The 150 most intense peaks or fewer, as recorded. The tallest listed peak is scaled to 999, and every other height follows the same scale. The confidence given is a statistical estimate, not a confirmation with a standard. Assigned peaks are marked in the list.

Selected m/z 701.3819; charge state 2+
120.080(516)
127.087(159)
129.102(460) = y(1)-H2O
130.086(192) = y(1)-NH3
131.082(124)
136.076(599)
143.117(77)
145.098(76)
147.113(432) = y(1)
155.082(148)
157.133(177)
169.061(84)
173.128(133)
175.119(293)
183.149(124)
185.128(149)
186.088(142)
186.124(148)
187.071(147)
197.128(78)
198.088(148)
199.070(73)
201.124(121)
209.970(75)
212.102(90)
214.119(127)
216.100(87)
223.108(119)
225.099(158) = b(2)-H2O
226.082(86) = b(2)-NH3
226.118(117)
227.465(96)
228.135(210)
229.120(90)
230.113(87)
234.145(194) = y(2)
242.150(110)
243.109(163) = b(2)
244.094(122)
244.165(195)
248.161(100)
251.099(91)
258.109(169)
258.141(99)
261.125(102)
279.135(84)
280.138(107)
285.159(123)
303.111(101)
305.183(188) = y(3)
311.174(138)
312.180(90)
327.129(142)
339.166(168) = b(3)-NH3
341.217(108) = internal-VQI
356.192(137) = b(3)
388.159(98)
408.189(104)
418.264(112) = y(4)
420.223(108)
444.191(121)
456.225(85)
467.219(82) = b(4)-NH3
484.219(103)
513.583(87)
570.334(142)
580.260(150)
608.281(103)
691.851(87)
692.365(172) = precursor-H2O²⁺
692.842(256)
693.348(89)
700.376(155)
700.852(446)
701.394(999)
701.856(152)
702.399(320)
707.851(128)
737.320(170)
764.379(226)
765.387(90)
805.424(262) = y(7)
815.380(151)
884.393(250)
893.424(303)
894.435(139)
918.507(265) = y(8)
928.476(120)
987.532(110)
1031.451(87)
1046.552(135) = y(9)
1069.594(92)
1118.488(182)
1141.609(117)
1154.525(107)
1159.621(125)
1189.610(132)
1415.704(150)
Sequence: QNLQIC(+57.02)VQIASK - 99%
Modified residues: carbamidomethylation on C6
Formula: C59H104N18O19S
Precursor mass error: +3.3 ppm
Explained intensity: 21%
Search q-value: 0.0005
Stretches of unproven order: Q1-N2, C6-Q8

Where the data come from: The proteins underwent trypsin digestion. Measured on LTQ Orbitrap (HCD).